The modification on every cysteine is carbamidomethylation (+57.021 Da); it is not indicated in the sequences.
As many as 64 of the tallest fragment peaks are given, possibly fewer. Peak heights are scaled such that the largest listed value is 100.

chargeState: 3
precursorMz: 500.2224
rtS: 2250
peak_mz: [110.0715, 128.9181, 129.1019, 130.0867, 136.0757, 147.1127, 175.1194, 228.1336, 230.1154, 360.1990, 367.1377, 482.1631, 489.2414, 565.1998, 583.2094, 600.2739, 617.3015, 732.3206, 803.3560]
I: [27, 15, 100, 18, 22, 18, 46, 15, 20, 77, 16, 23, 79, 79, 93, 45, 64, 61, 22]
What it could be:
1. [Carbamyl]-GHEDTIADQEANR [probable, 90%]
PTMs: carbamylation on the N-terminus; Molecular formula: C58H91N21O26; Monoisotopic mass: 1497.6444 Da; Precursor error: +0.6 ppm; Explained intensity: 75%; Backbone bonds with an ion: 9 of 12; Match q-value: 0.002; Precursor neutral mass: 1497.645 Da; Order not fixed by the main ion series: G1-E3, A11-N12
Ions assigned:
175.1194,y1
360.1990,y3
489.2414,y4
617.3015,y5
732.3206,y6
803.3560,y7
367.1377,b3
482.1631,b4
583.2094,b5
600.2739,y5-NH3
565.1998,b5-H2O
110.0715,imm H

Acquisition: Protease: trypsin. Acquisition instrument: Q Exactive Plus.